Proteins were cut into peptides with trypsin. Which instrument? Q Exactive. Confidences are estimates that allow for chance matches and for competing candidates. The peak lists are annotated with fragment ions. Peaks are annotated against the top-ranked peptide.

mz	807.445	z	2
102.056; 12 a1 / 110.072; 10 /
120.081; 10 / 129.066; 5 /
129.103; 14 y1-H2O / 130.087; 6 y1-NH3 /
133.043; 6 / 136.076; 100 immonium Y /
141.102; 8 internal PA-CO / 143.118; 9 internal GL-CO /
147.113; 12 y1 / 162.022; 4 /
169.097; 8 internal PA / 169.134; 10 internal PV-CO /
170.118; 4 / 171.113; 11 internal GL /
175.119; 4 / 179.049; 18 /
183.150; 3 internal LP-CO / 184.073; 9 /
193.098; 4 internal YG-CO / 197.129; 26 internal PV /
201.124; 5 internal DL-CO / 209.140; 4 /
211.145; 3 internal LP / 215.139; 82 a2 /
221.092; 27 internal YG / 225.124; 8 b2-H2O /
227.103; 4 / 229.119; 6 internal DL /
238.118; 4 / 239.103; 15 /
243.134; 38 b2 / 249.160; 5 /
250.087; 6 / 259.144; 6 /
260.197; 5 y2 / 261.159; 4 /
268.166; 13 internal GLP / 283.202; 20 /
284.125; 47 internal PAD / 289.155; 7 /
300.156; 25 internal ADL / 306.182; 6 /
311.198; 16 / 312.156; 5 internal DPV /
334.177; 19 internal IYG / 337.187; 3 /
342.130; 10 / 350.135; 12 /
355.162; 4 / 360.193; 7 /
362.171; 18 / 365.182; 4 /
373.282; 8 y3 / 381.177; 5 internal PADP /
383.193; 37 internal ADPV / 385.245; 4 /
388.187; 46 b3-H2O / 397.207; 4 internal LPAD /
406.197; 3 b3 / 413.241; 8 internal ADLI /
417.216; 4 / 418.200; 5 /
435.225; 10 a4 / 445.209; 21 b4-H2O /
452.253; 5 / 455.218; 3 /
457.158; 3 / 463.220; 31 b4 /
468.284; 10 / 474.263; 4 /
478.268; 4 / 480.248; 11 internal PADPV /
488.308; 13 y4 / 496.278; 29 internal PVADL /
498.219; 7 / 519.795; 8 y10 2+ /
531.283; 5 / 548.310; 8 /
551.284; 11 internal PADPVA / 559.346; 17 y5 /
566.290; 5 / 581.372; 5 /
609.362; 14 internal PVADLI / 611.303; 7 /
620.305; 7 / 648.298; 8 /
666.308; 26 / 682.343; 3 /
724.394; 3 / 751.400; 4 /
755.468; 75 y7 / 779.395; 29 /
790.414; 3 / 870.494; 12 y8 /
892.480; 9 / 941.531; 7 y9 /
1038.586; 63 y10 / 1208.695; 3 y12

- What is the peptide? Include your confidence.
  EIYGLPADPVADLIK
Reliability: 99%

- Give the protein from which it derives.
  Eukaryotic translation initiation factor 3 subunit B (prt-1, Q7S464), residues 702 to 716.